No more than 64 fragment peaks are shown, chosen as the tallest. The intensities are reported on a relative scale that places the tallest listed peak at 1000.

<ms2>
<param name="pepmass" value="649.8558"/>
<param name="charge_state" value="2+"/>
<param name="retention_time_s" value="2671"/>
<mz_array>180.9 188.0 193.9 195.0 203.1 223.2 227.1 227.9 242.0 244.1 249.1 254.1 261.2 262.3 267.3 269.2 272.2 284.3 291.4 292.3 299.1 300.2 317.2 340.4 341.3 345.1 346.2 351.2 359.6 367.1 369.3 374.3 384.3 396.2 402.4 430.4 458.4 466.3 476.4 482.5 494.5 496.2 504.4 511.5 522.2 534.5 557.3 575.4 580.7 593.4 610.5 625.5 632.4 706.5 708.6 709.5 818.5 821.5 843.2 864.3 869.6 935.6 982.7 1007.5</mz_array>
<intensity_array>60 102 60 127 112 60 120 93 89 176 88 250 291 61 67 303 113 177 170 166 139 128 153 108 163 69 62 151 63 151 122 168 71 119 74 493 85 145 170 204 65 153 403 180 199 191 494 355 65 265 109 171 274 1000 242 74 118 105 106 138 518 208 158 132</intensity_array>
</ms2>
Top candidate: ASTGLYPSVYLK
Chance of being right: 90%
Calculated mass: 1297.6918 Da
Matched intensity: 32%
Backbone bonds with an ion: 3 of 11
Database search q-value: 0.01
Precursor neutral mass: 1297.697 Da
Stretches of unproven order: A1-G4, P7-K12
Peak identities: y6 706.5; y7 869.6; b5 430.4; y4-H2O 504.4; b6-H2O 575.4; b6 593.4; y8 982.7; b4 317.2; b4-H2O 299.1; a5 402.4

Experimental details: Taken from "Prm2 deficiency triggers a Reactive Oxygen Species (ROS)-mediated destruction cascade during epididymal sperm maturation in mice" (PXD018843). Sampled organism(s): Mus musculus. The study asks how loss of protamine 2 causes secondary sperm defects in mice. Epididymal sperm proteomes of Prm2-deficient, heterozygous and wild-type males were compared by label-free quantitative proteomics. Proteolytic enzyme: trypsin. The fragmentation method was CID, and the measurements were made on LTQ Orbitrap Elite. Low-resolution MS/MS; allow 0.5 m/z on fragment masses.